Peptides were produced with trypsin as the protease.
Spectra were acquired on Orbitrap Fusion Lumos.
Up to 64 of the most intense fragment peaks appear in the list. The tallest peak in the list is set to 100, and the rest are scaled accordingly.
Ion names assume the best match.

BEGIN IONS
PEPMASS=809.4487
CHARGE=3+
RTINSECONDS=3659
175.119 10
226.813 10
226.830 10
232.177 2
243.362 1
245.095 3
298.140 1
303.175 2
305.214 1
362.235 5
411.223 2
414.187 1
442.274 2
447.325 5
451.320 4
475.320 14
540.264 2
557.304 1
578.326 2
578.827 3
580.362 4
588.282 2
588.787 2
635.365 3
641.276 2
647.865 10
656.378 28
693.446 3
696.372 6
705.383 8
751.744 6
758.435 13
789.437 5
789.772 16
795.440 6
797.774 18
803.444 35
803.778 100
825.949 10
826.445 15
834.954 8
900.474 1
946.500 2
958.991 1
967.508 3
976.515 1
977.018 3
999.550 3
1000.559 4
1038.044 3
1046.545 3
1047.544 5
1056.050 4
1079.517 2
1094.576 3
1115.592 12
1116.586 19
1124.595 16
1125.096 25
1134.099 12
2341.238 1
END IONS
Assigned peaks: 175.12: y1; 557.30: y5; 900.47: y8; 999.55: y9; 578.33: y10^2; 656.38: y11^2; 834.95: y14^2; 976.52: y17^2; 362.24: b1; 475.32: b2; 758.44: b5; 1000.56: b7; 1115.59: b8; 647.87: y11-NH3^2; 825.95: y14-H2O^2; 826.45: y14-NH3^2; 967.51: y17-H2O^2; 447.33: a2; 803.44: prec-H2O^3; 803.78: prec-NH3^3; 641.28: internal PADLED; 305.21: whole tag; 977.02: y17^2 13C
Best match: (+304.21)-GIPADLEDRRVEITGPVER
Estimated probability: 0.99
Alternative assignments: none
Mods: a TMTpro tag on the N-terminus | Cleavages seen: 10 of 18 | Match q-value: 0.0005 | Residues the ladder does not order: P3-D5, L6-E7, E12-T14, G15-E18